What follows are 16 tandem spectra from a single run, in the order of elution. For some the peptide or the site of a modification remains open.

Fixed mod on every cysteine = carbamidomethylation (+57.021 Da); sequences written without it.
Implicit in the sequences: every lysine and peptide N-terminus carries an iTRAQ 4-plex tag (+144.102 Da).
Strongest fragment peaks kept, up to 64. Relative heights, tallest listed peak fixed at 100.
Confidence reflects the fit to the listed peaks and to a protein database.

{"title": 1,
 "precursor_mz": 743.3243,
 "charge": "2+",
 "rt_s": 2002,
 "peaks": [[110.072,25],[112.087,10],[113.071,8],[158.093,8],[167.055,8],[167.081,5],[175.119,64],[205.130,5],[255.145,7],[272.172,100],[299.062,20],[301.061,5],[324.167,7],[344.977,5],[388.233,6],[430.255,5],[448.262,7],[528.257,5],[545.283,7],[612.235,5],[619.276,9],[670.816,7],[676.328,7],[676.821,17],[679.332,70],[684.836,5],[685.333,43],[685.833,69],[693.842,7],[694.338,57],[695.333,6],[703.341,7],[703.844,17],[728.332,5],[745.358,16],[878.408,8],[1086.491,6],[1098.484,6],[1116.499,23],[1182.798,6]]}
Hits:
1. ERDAEQSSS[Phospho]PR 85%
2. ERDAEQS[Phospho]SSPR 10%
3. ERDAEQSS[Phospho]SPR 5%
The doubt is over which residue is modified.
Modifications: phosphorylation on S9 | Calculated mass: 1484.6379 Da | Explained intensity: 44% | Bond coverage: 5 of 10 | Organism: Mus musculus | Order taken from the database: E1-R2, A4-E5, Q6-S9
Assignments for the first candidate:
175.119,y1
272.172,y2
430.255,b2
545.283,b3
745.358,b5
158.093,y1-17
255.145,y2-17
528.257,b3-17
728.332,b5-17
1116.499,b9-98
694.338,parent-98(2+)
112.087,imm(R-17)

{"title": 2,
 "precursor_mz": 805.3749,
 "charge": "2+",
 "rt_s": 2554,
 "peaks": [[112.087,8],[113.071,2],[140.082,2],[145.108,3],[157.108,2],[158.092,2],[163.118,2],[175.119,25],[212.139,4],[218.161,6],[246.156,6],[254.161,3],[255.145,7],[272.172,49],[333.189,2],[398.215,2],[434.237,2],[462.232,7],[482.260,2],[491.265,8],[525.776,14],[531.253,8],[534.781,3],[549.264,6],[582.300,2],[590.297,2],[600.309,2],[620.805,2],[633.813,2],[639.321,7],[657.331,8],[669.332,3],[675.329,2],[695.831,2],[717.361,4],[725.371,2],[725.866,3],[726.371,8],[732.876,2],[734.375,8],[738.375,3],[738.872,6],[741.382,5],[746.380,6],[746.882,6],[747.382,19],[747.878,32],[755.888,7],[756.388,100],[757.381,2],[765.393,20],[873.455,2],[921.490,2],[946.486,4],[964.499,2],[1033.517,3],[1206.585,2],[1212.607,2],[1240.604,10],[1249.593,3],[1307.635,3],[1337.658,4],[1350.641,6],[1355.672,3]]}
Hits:
1. TSESPARGPSGS[Phospho]PR 95%
Modifications: phosphorylation on S12 | Calculated mass: 1608.7379 Da | Explained intensity: 60% | Bond coverage: 8 of 13 | Organism: Mus musculus | Order taken from the database: P5-A6, G8-S12
Assignments:
175.119,y1
272.172,y2
531.253,y10(2+)
246.156,b1
333.189,b2
462.232,b3
549.264,b4
717.361,b6
873.455,b7
157.108,y1-18
158.092,y1-17
254.161,y2-18
255.145,y2-17
398.215,y4-98
582.300,y6-98
639.321,y7-98
482.260,y10-98(2+)
525.776,y11-98(2+)
590.297,y12-98(2+)
633.813,y13-98(2+)
1240.604,b12-98
620.805,b12-98(2+)
1337.658,b13-98
669.332,b13-98(2+)
218.161,a1
434.237,a3
756.388,parent-98(2+)
112.087,imm(R-17)
145.108,intact tag

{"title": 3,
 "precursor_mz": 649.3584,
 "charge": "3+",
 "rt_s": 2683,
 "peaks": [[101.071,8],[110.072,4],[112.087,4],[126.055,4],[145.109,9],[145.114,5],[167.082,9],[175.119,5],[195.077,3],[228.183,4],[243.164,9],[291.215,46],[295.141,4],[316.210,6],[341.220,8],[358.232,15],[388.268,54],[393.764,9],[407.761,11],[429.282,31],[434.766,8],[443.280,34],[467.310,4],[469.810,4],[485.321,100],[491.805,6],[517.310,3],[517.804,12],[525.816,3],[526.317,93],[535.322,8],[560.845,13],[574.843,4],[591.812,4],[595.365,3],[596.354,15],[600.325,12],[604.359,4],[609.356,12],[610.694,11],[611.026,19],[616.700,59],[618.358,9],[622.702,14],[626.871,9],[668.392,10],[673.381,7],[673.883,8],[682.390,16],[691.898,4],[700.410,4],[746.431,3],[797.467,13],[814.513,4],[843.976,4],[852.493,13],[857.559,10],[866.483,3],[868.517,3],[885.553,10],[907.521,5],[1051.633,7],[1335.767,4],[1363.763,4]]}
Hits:
1. GRPSKAPS[Phospho]PSQPPK 99%
Modifications: phosphorylation on S8 | Calculated mass: 1945.0512 Da | Explained intensity: 65% | Bond coverage: 9 of 13 | Organism: Mus musculus | Order taken from the database: G1-R2, P3-K5, S10-Q11
Assignments:
291.215,y1
388.268,y2
485.321,y3
243.164,y3(2+)
700.410,y5
797.467,y6
358.232,b2
814.513,b5
407.761,b5(2+)
885.553,b6
443.280,b6(2+)
491.805,b7(2+)
467.310,y3-18
595.365,y4-18
596.354,y4-17
866.483,y7-98
868.517,b6-17
434.766,b6-17(2+)
1051.633,b8-98
526.317,b8-98(2+)
574.843,b9-98(2+)
618.358,b10-98(2+)
1363.763,b11-98
857.559,a6
616.700,parent-98(3+)
101.071,imm(Q)
112.087,imm(R-17)
145.109,intact tag

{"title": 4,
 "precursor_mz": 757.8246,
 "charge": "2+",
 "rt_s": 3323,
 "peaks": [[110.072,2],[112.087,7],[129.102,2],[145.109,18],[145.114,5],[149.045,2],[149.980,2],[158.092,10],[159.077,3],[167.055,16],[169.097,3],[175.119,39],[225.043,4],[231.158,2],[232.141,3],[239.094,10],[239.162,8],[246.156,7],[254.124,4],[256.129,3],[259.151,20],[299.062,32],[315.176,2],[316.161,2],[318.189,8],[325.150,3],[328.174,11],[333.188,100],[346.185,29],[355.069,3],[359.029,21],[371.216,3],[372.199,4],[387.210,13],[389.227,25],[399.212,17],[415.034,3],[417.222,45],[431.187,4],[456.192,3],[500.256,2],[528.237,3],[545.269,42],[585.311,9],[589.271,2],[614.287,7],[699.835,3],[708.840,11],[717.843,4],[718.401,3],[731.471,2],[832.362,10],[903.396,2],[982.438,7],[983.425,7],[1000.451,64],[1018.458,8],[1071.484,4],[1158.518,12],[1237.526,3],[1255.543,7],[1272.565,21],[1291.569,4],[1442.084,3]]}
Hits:
1. NSAPASMS[Phospho]PDGTR 95%
Modifications: phosphorylation on S8 | Calculated mass: 1513.6354 Da | Explained intensity: 70% | Bond coverage: 7 of 12 | Organism: Mus musculus | Order taken from the database: P4-A5, S6-S8, P9-D10, G11-T12
Assignments:
175.119,y1
333.188,y3
545.269,y5
259.151,b1
346.185,b2
417.222,b3
585.311,b5
158.092,y1-17
315.176,y3-18
316.161,y3-17
431.187,y4-17
528.237,y5-17
614.287,y6-98
832.362,y8-98
903.396,y9-98
1000.451,y10-98
1071.484,y11-98
1158.518,y12-98
328.174,b2-18
399.212,b3-18
231.158,a1
318.189,a2
389.227,a3
708.840,parent-98(2+)
159.077,SA internal
169.097,AP internal
256.129,SAP internal
112.087,imm(R-17)
145.109,intact tag

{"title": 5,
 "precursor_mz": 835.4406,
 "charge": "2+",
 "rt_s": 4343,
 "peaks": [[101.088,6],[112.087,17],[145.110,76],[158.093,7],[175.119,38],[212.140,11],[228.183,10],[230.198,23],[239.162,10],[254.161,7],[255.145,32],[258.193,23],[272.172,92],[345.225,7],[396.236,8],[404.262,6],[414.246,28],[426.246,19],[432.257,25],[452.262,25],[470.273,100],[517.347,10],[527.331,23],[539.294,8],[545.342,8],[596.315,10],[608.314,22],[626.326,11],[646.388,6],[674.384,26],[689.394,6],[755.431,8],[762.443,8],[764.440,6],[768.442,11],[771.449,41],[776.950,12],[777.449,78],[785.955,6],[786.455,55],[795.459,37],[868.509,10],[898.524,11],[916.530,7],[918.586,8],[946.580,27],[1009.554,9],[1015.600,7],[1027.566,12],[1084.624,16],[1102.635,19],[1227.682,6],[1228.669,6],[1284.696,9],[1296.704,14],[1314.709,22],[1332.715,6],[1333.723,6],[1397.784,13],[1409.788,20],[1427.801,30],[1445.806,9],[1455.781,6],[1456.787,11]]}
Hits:
1. LSSLEKSS[Phospho]PTPR 95%
Modifications: phosphorylation on S8 | Calculated mass: 1668.8691 Da | Explained intensity: 62% | Bond coverage: 9 of 11 | Organism: Mus musculus | Order taken from the database: S7-S8, P9-T10
Assignments:
175.119,y1
272.172,y2
470.273,y4
258.193,b1
345.225,b2
432.257,b3
545.342,b4
674.384,b5
946.580,b6
158.093,y1-17
254.161,y2-18
255.145,y2-17
452.262,y4-18
539.294,y5-98
626.326,y6-98
898.524,y7-98
1027.566,y8-98
1227.682,y10-98
1314.709,y11-98
414.246,b3-18
527.331,b4-18
1015.600,b7-18
1102.635,b8-98
1397.784,b11-98
230.198,a1
404.262,a3
517.347,a4
646.388,a5
918.586,a6
786.455,parent-98(2+)
112.087,imm(R-17)
145.110,intact tag

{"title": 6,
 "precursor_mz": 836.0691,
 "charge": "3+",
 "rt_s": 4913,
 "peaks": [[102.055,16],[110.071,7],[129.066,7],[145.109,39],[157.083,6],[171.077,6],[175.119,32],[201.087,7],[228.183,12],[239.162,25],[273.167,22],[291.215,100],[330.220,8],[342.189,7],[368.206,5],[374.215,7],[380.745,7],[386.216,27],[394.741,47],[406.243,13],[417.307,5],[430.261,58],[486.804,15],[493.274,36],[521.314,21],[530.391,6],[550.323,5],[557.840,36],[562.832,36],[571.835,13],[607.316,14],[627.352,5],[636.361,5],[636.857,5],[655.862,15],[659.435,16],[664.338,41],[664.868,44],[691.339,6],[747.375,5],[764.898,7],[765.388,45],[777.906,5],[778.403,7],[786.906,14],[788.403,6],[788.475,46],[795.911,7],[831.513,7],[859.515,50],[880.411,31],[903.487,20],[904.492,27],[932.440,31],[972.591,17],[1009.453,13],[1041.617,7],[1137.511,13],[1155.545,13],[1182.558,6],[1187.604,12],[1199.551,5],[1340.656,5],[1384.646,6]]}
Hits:
1. KLEEALS[Phospho]TEGAEDTGNSDK 95%
Modifications: phosphorylation on S7 | Calculated mass: 2505.1849 Da | Explained intensity: 63% | Bond coverage: 15 of 18 | Organism: Mus musculus | Order taken from the database: S7-E9, G10-A11
Assignments:
291.215,y1
406.243,y2
493.274,y3
607.316,y4
664.338,y5
765.388,y6
880.411,y7
1009.453,y8
1137.511,y10
417.307,b1
530.391,b2
659.435,b3
330.220,b3(2+)
788.475,b4
394.741,b4(2+)
859.515,b5
430.261,b5(2+)
972.591,b6
486.804,b6(2+)
747.375,y6-18
1041.617,b7-98
521.314,b7-98(2+)
571.835,b8-98(2+)
636.361,b9-98(2+)
664.868,b10-98(2+)
831.513,a5
129.066,GA internal
201.087,EA internal
102.055,imm(E)
145.109,intact tag
636.857,b9-98(2+) 13C

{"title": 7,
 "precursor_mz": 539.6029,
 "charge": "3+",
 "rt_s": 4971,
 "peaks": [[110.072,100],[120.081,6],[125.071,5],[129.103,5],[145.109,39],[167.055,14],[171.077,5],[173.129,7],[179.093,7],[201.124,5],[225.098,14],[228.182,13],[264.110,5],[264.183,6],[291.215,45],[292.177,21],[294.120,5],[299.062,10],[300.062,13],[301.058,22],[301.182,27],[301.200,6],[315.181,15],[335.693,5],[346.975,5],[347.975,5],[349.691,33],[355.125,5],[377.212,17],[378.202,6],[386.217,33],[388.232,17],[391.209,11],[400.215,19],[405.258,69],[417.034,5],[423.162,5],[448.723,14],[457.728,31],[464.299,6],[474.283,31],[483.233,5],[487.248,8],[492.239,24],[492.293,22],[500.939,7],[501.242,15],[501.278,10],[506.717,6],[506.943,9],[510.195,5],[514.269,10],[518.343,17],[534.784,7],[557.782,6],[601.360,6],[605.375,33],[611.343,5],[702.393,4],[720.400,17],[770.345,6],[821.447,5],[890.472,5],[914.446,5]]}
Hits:
1. FLSHS[Phospho]TDSLNK 98%
Modifications: phosphorylation on S5 | Calculated mass: 1615.7851 Da | Explained intensity: 66% | Bond coverage: 9 of 10 | Organism: Mus musculus | Order taken from the database: L9-N10
Assignments:
291.215,y1
518.343,y3
605.375,y4
720.400,y5
821.447,y6
292.177,b1
405.258,b2
492.293,b3
315.181,b4(2+)
506.717,b7(2+)
388.232,y2-17
702.393,y5-18
890.472,y7-98
514.269,y8-98(2+)
474.283,b3-18
611.343,b4-18
349.691,b5-98(2+)
400.215,b6-98(2+)
914.446,b7-98
457.728,b7-98(2+)
501.242,b8-98(2+)
557.782,b9-98(2+)
264.183,a1
464.299,a3
506.943,parent-98(3+)
173.129,LS-28 internal
201.124,LS internal
225.098,SH internal
110.072,imm(H)
120.081,imm(F)
145.109,intact tag

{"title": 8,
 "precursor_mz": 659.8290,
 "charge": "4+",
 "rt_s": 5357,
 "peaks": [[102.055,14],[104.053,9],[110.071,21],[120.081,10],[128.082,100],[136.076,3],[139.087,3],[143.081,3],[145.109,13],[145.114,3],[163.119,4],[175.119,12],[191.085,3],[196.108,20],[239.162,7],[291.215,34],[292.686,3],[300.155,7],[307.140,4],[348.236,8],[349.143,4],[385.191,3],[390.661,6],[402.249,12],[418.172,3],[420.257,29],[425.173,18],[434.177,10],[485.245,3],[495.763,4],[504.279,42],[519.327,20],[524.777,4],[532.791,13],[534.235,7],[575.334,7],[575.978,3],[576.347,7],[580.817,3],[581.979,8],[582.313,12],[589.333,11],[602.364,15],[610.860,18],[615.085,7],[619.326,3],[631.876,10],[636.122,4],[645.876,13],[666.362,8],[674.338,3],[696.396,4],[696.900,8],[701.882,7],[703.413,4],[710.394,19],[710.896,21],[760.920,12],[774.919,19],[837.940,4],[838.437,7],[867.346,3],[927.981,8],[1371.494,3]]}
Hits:
1. RRPGPSPDGLLEEGS[Phospho]PTM[Oxidation]VEK 95%
Modifications: phosphorylation on S15 and oxidation on M18 | Calculated mass: 2635.2921 Da | Explained intensity: 45% | Bond coverage: 10 of 20 | Organism: Mus musculus | Order taken from the database: R1-D8, G14-T17
Assignments:
291.215,y1
420.257,y2
519.327,y3
666.362,y4
504.279,b8(2+)
532.791,b9(2+)
589.333,b10(2+)
645.876,b11(2+)
710.394,b12(2+)
774.919,b13(2+)
402.249,y2-18
602.364,y4-64
703.413,y5-64
495.763,b8-17(2+)
580.817,b10-17(2+)
701.882,b12-17(2+)
837.940,b15-98(2+)
102.055,imm(E)
104.053,imm(M)
145.109,intact tag
710.896,b12(2+) 13C
838.437,b15-98(2+) 13C

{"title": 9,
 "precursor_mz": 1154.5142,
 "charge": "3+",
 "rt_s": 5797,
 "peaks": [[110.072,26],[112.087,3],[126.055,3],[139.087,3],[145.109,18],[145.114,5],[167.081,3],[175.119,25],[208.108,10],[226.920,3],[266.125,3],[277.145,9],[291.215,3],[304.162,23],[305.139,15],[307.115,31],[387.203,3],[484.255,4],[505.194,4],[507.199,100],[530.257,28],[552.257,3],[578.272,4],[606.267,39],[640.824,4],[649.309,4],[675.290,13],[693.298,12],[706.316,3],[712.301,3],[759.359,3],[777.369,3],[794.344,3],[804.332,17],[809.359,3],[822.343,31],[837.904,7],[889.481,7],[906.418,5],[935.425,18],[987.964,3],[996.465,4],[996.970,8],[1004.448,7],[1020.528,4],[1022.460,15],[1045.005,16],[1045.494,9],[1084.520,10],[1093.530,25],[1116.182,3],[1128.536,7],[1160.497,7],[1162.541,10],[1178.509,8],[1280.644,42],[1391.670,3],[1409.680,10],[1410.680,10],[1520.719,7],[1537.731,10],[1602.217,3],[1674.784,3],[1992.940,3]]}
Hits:
1. CSDVSELSSS[Phospho]PPGPYHQEPYMSKPEER 90%
2. CSDVSELSS[Phospho]SPPGPYHQEPYMSKPEER 5%
The doubt is over which residue is modified.
Modifications: phosphorylation on S10 | Calculated mass: 3460.5196 Da | Explained intensity: 82% | Bond coverage: 19 of 26 | Organism: Mus musculus | Order taken from the database: S2-D3, S9-S10, G13-Y15, P19-Y20, S22-K23, P24-E25
Assignments for the first candidate:
175.119,y1
304.162,y2
530.257,y4
889.481,y6
1020.528,y7
1280.644,y9
640.824,y9(2+)
1409.680,y10
1537.731,y11
1674.784,y12
837.904,y12(2+)
996.465,y15(2+)
1045.005,y16(2+)
1093.530,y17(2+)
305.139,b1
507.199,b3
606.267,b4
693.298,b5
822.343,b6
935.425,b7
1022.460,b8
1391.670,y10-18
1520.719,y11-17
987.964,y15-17(2+)
1084.520,y17-18(2+)
675.290,b5-18
804.332,b6-18
1004.448,b8-18
1178.509,b10-98
277.145,a1
578.272,a4
794.344,a6
266.125,HQ internal
552.257,PGPYH internal
649.309,PPGPYH internal
110.072,imm(H)
112.087,imm(R-17)
145.109,intact tag
996.970,y15(2+) 13C
1410.680,y10 13C

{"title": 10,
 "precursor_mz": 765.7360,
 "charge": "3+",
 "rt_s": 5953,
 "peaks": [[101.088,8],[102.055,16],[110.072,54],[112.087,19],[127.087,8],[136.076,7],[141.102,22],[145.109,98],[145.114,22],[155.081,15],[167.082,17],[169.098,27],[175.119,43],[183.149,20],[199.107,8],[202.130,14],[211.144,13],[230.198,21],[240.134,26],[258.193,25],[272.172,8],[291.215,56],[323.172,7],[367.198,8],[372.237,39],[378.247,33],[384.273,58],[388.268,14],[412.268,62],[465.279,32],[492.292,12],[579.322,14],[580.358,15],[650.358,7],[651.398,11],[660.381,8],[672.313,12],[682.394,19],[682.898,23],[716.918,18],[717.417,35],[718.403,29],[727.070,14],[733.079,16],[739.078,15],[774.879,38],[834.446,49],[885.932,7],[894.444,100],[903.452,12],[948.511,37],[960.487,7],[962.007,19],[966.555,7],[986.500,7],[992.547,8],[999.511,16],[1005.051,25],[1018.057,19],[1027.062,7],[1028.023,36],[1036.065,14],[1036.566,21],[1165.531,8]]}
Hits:
1. LGGPSASLRPLTS[Phospho]PSANSSK 95%
Modifications: phosphorylation on S13 | Calculated mass: 2294.1875 Da | Explained intensity: 32% | Bond coverage: 9 of 19 | Organism: Mus musculus | Order taken from the database: P4-R9, P10-S13, P14-S15
Assignments:
291.215,y1
378.247,y2
465.279,y3
579.322,y4
650.358,y5
834.446,y7
258.193,b1
372.237,b3
492.292,b9(2+)
966.555,b9-17
682.394,b13-98(2+)
230.198,a1
733.079,parent-98(3+)
112.087,imm(R-17)
145.109,intact tag
682.898,b13-98(2+) 13C

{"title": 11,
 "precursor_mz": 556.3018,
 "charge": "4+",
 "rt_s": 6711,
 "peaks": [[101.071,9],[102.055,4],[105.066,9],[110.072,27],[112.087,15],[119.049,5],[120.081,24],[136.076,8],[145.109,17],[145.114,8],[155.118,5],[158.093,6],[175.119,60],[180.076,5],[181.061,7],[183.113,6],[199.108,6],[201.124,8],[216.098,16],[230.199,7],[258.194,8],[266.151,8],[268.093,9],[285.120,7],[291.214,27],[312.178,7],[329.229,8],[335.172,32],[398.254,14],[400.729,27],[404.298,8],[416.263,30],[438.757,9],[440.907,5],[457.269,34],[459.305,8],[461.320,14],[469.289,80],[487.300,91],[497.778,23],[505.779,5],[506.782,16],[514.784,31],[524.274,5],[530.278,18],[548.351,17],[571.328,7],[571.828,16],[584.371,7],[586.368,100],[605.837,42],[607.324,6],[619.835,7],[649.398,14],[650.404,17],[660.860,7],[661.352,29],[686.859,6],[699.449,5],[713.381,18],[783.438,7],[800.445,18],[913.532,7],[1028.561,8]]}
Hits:
1. LASAVLSQS[Phospho]LDLSEKHR 90%
2. LASAVLS[Phospho]QSLDLSEKHR 5%
The doubt is over which residue is modified.
Modifications: phosphorylation on S9 | Calculated mass: 2221.1711 Da | Explained intensity: 66% | Bond coverage: 13 of 16 | Organism: Mus musculus | Order taken from the database: S7-S9, S13-E14
Assignments for the first candidate:
175.119,y1
312.178,y2
584.371,y3
800.445,y5
400.729,y5(2+)
913.532,y6
457.269,y6(2+)
1028.561,y7
514.784,y7(2+)
571.328,y8(2+)
258.194,b1
329.229,b2
416.263,b3
487.300,b4
586.368,b5
699.449,b6
158.093,y1-17
505.779,y7-18(2+)
605.837,y9-98(2+)
713.381,y11-98(2+)
398.254,b3-18
469.289,b4-18
230.199,a1
459.305,a4
183.113,LS-18 internal
201.124,LS internal
216.098,SQ internal
101.071,imm(Q)
102.055,imm(E)
110.072,imm(H)
112.087,imm(R-17)
145.109,intact tag

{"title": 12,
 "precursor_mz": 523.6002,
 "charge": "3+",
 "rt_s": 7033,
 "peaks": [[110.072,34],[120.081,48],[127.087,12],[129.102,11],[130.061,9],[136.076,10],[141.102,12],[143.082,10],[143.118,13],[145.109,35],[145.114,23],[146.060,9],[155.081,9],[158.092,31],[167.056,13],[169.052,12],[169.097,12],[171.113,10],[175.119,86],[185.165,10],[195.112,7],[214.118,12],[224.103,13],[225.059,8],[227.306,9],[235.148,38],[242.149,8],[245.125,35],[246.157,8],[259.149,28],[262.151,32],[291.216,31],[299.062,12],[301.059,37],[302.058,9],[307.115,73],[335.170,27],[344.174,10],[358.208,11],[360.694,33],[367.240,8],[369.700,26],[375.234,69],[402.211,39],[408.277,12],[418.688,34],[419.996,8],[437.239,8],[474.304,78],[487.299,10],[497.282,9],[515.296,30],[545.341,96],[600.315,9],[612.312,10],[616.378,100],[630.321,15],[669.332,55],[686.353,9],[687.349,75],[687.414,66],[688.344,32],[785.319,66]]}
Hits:
1. TSS[Phospho]LDGPAAAVLSR 75%
2. TS[Phospho]SLDGPAAAVLSR 20%
The doubt is over which residue is modified.
Organism: Mus musculus
Assignments for the first candidate:
175.119,y1
262.151,y2
375.234,y3
474.304,y4
545.341,y5
616.378,y6
687.414,y7
246.157,b1
785.319,b6
158.092,y1-17
245.125,y2-17
358.208,y3-17
402.211,b3-98
515.296,b4-98
630.321,b5-98
687.349,b6-98
127.087,GP-28 internal
141.102,PA-28 internal
143.082,AA internal
143.118,AV-28 internal
155.081,GP internal
169.097,PA internal
171.113,AV internal
214.118,AAA internal
242.149,AAV internal
145.109,intact tag

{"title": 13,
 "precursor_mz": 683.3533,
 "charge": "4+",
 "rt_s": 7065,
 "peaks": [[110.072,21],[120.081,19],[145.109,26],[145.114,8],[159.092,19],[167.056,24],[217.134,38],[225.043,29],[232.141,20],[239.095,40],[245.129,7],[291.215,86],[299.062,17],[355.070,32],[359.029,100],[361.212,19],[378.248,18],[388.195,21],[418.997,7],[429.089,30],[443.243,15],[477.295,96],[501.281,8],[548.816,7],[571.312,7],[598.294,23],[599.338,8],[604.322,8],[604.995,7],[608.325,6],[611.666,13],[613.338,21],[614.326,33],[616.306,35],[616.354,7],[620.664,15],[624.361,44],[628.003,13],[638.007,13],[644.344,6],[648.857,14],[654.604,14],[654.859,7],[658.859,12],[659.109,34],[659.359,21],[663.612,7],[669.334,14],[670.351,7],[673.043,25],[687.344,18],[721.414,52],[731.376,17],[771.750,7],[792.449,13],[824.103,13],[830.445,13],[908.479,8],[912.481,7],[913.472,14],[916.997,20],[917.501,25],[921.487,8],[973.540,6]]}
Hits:
1. SSS[Phospho]LDALGPARKEEEAPFWK 45%
2. SS[Phospho]SLDALGPARKEEEAPFWK 45%
The doubt is over which residue is modified.
Organism: Mus musculus
Assignments for the first candidate:
291.215,y1
477.295,y2
624.361,y3
721.414,y4
361.212,y4(2+)
792.449,y5
921.487,y6
916.997,y13(2+)
611.666,y13(3+)
973.540,y14(2+)
673.043,y15(3+)
232.141,b1
908.479,y13-17(2+)
388.195,b3-98
501.281,b4-98
616.306,b5-98
687.344,b6-98
658.859,parent-98(4+)
217.134,PF-28 internal
245.129,PF internal
120.081,imm(F)
159.092,imm(W)
145.109,intact tag
659.109,parent-98(4+) 13C
659.359,parent-98(4+) 13C2
917.501,y13(2+) 13C

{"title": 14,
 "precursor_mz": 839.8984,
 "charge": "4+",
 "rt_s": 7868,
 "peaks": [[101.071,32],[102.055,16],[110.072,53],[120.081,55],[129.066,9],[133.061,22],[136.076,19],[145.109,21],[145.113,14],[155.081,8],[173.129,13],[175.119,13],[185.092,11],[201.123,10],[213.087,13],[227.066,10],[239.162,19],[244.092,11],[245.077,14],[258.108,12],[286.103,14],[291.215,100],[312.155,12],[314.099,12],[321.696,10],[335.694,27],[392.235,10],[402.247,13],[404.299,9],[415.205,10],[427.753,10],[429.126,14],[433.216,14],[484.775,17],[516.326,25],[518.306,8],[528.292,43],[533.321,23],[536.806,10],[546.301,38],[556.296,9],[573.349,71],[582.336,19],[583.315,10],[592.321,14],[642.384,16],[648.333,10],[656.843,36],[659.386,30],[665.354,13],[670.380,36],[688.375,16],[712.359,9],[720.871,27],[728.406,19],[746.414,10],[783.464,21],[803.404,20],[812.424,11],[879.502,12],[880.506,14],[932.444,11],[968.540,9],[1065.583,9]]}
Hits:
1. IFAGHIANSQEQLS[Phospho]LQFSNDEDDGPQK 55%
2. IFAGHIANSQEQLSLQFS[Phospho]NDEDDGPQK 45%
The doubt is over which residue is modified.
Organism: Mus musculus
Assignments for the first candidate:
291.215,y1
516.326,y3
573.349,y4
688.375,y5
803.404,y6
932.444,y7
533.321,b4
670.380,b5
335.694,b5(2+)
783.464,b6
392.235,b6(2+)
427.753,b7(2+)
968.540,b8
484.775,b8(2+)
528.292,b9(2+)
592.321,b10(2+)
656.843,b11(2+)
720.871,b12(2+)
402.247,y2-17
583.315,b10-18(2+)
648.333,b11-17(2+)
712.359,b12-17(2+)
642.384,a5
129.066,AG internal
155.081,GP internal
227.066,DE-18 internal
245.077,DE internal
258.108,QE internal
101.071,imm(Q)
102.055,imm(E)
110.072,imm(H)
120.081,imm(F)
145.109,intact tag

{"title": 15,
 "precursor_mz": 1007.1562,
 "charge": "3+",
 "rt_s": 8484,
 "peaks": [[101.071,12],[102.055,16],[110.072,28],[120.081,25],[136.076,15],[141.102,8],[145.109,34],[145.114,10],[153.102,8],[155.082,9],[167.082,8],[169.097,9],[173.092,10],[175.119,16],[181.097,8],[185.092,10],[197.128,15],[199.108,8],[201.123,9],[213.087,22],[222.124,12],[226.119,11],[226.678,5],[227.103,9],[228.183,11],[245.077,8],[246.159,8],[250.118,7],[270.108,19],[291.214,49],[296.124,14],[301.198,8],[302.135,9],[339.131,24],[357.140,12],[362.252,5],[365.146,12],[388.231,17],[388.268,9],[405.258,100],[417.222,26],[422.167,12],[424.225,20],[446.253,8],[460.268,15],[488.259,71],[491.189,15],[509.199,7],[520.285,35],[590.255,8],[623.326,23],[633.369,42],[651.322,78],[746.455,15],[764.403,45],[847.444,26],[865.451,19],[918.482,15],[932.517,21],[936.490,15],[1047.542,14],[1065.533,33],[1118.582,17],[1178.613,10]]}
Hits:
1. TGNAYLTAELST[Phospho]PDGSVADGEILDNK 60%
2. TGNAYLTAELS[Phospho]TPDGSVADGEILDNK 25%
3. TGNAYLTAELSTPDGS[Phospho]VADGEILDNK 15%
The doubt is over which residue is modified.
Assignments for the first candidate:
291.214,y1
405.258,y2
520.285,y3
633.369,y4
746.455,y5
932.517,y7
1047.542,y8
1118.582,y9
246.159,b1
417.222,b3
488.259,b4
651.322,b5
764.403,b6
865.451,b7
936.490,b8
1065.533,b9
1178.613,b10
388.231,y2-17
847.444,b7-18
918.482,b8-18
623.326,a5
155.082,TA-18 internal
173.092,TA internal
185.092,PD-28 internal
201.123,LS internal
213.087,PD internal
270.108,PDG internal
302.135,TAE internal
357.140,PDGS internal
102.055,imm(E)
136.076,imm(Y)
145.109,intact tag

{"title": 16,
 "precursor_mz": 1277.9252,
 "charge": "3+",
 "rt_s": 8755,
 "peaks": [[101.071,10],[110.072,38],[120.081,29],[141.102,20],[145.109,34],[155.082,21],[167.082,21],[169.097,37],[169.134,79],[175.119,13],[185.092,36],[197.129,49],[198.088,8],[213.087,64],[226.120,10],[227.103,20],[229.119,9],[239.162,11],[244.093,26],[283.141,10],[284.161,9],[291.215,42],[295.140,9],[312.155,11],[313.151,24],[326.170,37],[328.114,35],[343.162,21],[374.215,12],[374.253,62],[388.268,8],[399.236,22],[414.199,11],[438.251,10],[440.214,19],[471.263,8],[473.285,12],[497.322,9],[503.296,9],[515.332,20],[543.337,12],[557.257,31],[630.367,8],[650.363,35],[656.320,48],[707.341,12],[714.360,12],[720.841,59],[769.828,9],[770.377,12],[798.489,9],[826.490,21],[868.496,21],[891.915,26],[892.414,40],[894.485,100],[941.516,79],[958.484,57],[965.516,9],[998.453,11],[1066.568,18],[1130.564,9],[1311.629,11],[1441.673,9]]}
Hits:
1. LERSPVDES[Phospho]GDEVQDPDVPVENATAPFFEM[Oxidation]K 90%
Modifications: phosphorylation on S9 and oxidation on M30 | Calculated mass: 3830.7478 Da | Explained intensity: 58% | Bond coverage: 10 of 30 | Order taken from the database: L1-R3, P5-V6, E8-E12, V13-A23, T24-A25, P26-F27, F28-E29
Assignments:
291.215,y1
438.251,y2
714.360,y4
958.484,y6
1130.564,y8
543.337,b3
630.367,b4
826.490,b6
941.516,b7
471.263,b7(2+)
769.828,b12(2+)
374.253,y2-64
503.296,y3-64
650.363,y4-64
894.485,y6-64
965.516,y7-64
1066.568,y8-64
1311.629,b11-98
656.320,b11-98(2+)
720.841,b12-98(2+)
770.377,b13-98(2+)
891.915,b15-98(2+)
798.489,a6
284.161,SPV internal
312.155,PVD internal
326.170,PVE internal
328.114,DPD internal
343.162,VQD internal
414.199,VENA internal
440.214,VQDP internal
101.071,imm(Q)
120.081,imm(F)
145.109,intact tag
892.414,b15-98(2+) 13C

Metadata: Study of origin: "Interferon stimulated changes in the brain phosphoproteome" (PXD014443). The sample was prepared from Mus musculus. Recorded for this sample: material: primary astrocytes; extract: singly phosphorylated peptides; fraction: 2. The proteins underwent trypsin digestion. What were the spectra measured on? Q Exactive.